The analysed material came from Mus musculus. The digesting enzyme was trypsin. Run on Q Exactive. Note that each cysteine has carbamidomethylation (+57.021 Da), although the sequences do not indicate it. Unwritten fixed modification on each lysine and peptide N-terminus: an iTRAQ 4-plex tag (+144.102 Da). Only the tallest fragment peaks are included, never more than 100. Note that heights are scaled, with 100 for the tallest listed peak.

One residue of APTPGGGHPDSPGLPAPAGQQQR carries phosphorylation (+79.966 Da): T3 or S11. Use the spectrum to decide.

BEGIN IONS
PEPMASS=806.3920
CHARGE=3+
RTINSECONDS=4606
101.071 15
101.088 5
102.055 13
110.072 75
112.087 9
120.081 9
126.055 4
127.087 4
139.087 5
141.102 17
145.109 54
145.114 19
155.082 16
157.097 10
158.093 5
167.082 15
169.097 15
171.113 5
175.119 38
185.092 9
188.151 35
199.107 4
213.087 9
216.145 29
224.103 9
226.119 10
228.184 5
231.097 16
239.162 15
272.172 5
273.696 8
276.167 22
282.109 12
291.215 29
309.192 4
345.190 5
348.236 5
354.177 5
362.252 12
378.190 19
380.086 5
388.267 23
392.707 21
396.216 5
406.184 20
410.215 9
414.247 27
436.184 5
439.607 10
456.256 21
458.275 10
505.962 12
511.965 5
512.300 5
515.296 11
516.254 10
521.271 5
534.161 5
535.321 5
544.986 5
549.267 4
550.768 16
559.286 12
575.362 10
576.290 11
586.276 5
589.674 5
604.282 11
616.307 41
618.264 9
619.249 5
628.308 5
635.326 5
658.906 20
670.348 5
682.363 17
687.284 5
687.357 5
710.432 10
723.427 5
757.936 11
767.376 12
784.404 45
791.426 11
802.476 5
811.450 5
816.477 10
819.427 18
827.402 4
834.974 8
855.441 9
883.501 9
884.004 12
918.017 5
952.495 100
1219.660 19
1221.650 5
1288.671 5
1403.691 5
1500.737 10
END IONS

Ion evidence (b3 at 414.247, b10^2 at 516.254 and b7 at 682.363) fits S11, not T3. Modified at S11: APTPGGGHPDS(+79.97)PGLPAPAGQQQR.

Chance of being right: 99%
Fragment ions: 175.119: y1, 687.357: y6, 784.404: y7, 392.707: y7^2, 855.441: y8, 952.495: y9, 1219.660: y12, 216.145: b1, 414.247: b3, 682.363: b7, 819.427: b8, 410.215: b8^2, 516.254: b10^2, 158.093: y1-NH3, 767.376: y7-NH3, 1288.671: y13-H3PO4, 1403.691: y14-H3PO4, 550.768: b11-H3PO4^2, 188.151: a1, 791.426: a8, 127.087: internal PG-CO, 141.102: internal PA-CO, 155.082: internal PG, 169.097: internal PA, 171.113: internal GL, 185.092: internal PD-CO, 199.107: internal PT, 213.087: internal PD, 226.119: internal PAG, 354.177: internal PAGQ, 380.086: internal PDS(+79.97), 406.184: internal PGGGH, 534.161: internal PDS(+79.97)PG, 101.071: imm(Q), 110.072: imm(H), 112.087: imm(R-NH3), 145.109: cleaved tag